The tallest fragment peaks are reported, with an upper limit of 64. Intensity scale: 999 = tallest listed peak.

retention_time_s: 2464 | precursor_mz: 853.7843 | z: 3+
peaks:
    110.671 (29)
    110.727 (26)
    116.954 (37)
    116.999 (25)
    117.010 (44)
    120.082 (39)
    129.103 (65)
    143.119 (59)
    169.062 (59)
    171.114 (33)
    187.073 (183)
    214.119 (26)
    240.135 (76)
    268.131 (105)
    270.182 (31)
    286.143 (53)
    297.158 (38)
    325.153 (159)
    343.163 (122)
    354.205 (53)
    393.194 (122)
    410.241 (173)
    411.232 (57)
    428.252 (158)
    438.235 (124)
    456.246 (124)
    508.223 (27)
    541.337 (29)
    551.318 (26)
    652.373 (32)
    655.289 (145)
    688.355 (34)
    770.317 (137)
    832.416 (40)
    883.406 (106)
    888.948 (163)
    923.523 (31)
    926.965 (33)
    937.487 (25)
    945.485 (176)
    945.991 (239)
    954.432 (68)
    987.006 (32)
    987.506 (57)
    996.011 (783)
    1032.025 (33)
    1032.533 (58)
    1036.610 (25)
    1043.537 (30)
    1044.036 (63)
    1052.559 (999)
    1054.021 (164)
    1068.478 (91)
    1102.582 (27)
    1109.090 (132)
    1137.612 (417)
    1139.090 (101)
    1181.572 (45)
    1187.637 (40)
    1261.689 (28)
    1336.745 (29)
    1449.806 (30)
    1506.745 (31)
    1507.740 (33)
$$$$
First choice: EGVGIITLNRPEVLNALDFDMSR, probability 99%
Modifications: none
Precursor mass error: +5.8 ppm
Explained intensity: 80%
Cleavages seen: 16 of 22
Species: Acididesulfobacillus acetoxydans
Measured neutral mass: 2558.331 Da
Fragment annotation: y18++ 1052.559, y17++ 996.011, y20++ 1137.612, y16++ 13C 945.991, b2 187.073, y16++ 945.485, y15++ 888.948, b4-H2O 325.153, a5 428.252, y5 655.289, y6 770.317, y19++ 1109.090, b5 456.246, b5-H2O 438.235, y3 393.194, b4 343.163, y7 883.406, b3-H2O 268.131, y9 1068.478, y8 954.432, y18-NH3++ 1044.036, internal-GI-CO 143.119, b2-H2O 169.062, y17-NH3++ 987.506, b3 286.143, y10 1181.572, imm. F 120.082, internal-GI 171.114, y13 13C 1507.740, b7-H2O 652.373, y17-H2O++ 987.006, y13 1506.745, internal-VGI 270.182, y18-H2O++ 1043.537, b12-H2O 1261.689, y4 508.223, b6-H2O 551.318, internal-GVG 214.119

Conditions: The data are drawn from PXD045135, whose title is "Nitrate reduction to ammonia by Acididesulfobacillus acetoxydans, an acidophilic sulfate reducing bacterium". Source organism: Acididesulfobacillus acetoxydans. Sample conditions: strain: DSM 29876; material: cells; medium: anoxic basal medium with glycerol and yeast extract; time: mid-exponential phase; treatment: nitrate as electron acceptor (20 mM nitrate). Digested with trypsin. Fragmentation by HCD; spectra measured on Orbitrap Exploris 480.